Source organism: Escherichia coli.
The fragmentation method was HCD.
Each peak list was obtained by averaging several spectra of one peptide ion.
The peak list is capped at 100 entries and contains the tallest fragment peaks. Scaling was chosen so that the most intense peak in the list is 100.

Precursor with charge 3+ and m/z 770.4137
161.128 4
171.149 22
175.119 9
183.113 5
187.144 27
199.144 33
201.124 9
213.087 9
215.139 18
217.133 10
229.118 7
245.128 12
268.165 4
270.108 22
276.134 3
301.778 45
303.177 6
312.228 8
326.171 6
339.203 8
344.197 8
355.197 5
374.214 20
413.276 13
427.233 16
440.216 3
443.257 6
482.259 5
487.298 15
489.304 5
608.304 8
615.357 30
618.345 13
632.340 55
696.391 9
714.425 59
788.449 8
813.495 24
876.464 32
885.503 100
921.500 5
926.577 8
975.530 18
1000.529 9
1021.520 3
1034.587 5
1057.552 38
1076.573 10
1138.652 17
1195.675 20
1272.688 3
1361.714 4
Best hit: VVIT[Phospho]PGEPAGIGPDLVVQLAQR
P(correct): 99%
Also possible: n/a
Modified residues: phosphorylation on T4
Molecular formula: C100H170N27O33P
Theoretical neutral mass: 2308.2192 Da
Explained intensity: 37%
Bonds covered: 12 of 21
Peak annotations:
y1 175.119
y2 303.177
y3 374.214
y4 487.298
y5 615.357
y6 714.425
y7 813.495
y8 926.577
y10 1138.652
y11 1195.675
b2 199.144
b3 312.228
a2 171.149
int IGP 268.165
int GPD 270.108
int PDL 326.171
int PAGI 339.203